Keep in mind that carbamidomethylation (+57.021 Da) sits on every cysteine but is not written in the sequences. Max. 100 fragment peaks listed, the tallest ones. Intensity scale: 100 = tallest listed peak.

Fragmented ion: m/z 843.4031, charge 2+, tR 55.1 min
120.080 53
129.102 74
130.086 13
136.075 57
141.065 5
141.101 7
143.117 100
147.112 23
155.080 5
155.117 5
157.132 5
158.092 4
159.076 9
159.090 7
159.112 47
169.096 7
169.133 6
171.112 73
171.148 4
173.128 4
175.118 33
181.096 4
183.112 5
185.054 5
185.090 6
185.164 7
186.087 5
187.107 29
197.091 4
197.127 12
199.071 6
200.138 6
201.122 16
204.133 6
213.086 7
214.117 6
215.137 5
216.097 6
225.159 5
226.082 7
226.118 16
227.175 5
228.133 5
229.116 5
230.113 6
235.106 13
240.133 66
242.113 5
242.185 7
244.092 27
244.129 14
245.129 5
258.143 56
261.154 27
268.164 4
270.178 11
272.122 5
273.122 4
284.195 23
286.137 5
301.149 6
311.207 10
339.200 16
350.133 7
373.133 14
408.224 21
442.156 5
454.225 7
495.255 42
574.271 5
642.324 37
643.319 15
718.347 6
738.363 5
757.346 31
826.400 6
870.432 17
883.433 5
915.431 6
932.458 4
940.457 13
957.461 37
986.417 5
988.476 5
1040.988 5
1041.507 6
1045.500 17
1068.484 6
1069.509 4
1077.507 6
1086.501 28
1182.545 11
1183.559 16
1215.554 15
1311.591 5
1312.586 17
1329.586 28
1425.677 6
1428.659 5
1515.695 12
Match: AVSVNEESLDFSFNK (99%)
PTMs: none
Monoisotopic mass: 1684.7944 Da
Precursor mass error: -1.7 ppm
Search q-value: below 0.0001
Protein match: Glucosidase II subunit alpha (PHATRDRAFT_50836, B7FVT3)
Neutral mass: 1684.792 Da
Assignments:
143.117 a2
129.102 y1-H2O
171.112 b2
240.133 b3-H2O
258.143 b3
120.080 imm F
159.112 internal-VS-CO
495.255 y4
642.324 y5
957.461 y8
757.346 y6
187.107 internal-VS
1329.586 y11
1086.501 y9
261.154 y2
244.092 internal-NE
147.112 y1
408.224 y3
870.432 y7
339.200 b4-H2O
201.122 internal-SL
1215.554 y10
244.129 y2-NH3
373.133 internal-NEE
130.086 y1-NH3
235.106 internal-FS
1515.695 y13
169.096 internal-VS-H2O
350.133 internal-DFS
454.225 b5-NH3
226.082 internal-NE-H2O
301.149 internal-SVN
216.097 internal-NE-CO
214.117 internal-VN
1068.484 y9-H2O
1428.659 y12
1311.591 y11-H2O
183.112 internal-SL-H2O
229.116 internal-LD
173.128 internal-SL-CO

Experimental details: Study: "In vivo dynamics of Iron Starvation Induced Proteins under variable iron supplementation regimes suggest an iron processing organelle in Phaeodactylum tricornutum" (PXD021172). Organism(s): Phaeodactylum tricornutum. Conditions of this sample: material: cells. Protease: trypsin. Instrument of acquisition: Q Exactive Plus.